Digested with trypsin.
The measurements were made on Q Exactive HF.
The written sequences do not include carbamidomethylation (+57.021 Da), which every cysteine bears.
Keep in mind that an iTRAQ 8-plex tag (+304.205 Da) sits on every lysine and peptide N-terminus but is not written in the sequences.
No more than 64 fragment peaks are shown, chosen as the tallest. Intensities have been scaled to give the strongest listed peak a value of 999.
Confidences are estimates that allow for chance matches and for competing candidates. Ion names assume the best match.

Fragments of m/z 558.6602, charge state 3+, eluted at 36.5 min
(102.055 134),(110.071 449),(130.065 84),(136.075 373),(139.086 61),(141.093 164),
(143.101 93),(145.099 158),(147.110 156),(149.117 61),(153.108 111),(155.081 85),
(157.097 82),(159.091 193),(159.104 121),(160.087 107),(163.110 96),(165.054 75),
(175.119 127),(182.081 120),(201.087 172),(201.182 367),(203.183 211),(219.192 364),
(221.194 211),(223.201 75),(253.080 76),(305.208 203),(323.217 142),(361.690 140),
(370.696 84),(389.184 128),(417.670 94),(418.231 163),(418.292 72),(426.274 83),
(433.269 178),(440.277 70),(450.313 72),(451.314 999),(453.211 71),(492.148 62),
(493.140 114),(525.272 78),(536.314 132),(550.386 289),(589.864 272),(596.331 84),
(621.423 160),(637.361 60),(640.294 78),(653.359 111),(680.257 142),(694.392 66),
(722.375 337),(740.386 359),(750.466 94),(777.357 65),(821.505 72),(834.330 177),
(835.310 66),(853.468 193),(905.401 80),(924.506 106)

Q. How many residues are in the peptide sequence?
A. It has 11 residues.

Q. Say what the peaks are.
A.
m/z 451.314: y1
m/z 550.386: y2
m/z 621.423: y3
m/z 750.466: y4
m/z 821.505: y5
m/z 433.269: b2
m/z 596.331: b3
m/z 653.359: b4
m/z 740.386: b5
m/z 853.468: b6
m/z 924.506: b7
m/z 722.375: b5-H2O
m/z 102.055: E immonium
m/z 136.075: Y immonium

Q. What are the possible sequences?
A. GAYGSLAEAVK
Confidence: very high, 99%

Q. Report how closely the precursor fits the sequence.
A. The error is -1.3 ppm, given a calculated m/z of 558.6609.

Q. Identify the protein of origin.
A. Carbonic anhydrase (L7VX65), residues 146 to 156.

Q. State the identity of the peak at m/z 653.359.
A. The ion b4 accounts for m/z 653.359: the first 4 residues (GAYG), charge 1+.